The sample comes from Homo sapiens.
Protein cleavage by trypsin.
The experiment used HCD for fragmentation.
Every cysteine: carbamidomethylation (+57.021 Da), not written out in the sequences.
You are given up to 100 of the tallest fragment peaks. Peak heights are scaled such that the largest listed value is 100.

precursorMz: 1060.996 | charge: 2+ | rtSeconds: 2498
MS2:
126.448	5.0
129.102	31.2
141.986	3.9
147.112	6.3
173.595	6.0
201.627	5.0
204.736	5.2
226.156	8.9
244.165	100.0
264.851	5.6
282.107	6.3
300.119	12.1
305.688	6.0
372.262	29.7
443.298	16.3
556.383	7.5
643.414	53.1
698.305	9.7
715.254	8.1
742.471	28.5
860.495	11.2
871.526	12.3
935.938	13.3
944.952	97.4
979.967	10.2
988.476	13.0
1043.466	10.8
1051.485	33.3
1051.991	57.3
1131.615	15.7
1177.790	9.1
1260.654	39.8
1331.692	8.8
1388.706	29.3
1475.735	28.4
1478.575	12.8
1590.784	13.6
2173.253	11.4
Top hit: SGSPSDNSGAEEMEVSLAKPK isolated at M+1, fairly confident, 90%
Mods: none | Calculated monoisotopic mass: 2118.9739 Da | Matched intensity: 85% | Cleavages seen: 15 of 20 | Protein match: RAC-alpha serine/threonine-protein kinase (AKT1, P31749) | Protein's organism: Homo sapiens | Stretches of unproven order: S1-G2, P4-N7, E12-M13
What each peak is: 147.112 = y1, 244.165 = y2, 372.262 = y3, 443.298 = y4, 556.383 = y5, 643.414 = y6, 742.471 = y7, 871.526 = y8, 1131.615 = y10, 1260.654 = y11, 1331.692 = y12, 1388.706 = y13, 1475.735 = y14, 944.952 = y18++, 988.476 = y19++, 129.102 = y1-H2O, 226.156 = y2-H2O, 935.938 = y18-H2O++, 979.967 = y19-NH3++, 715.254 = b8-NH3, 1051.485 = parent-H2O++, 1051.991 = parent-NH3++, 282.107 = internal PSD-H2O, 300.119 = internal PSD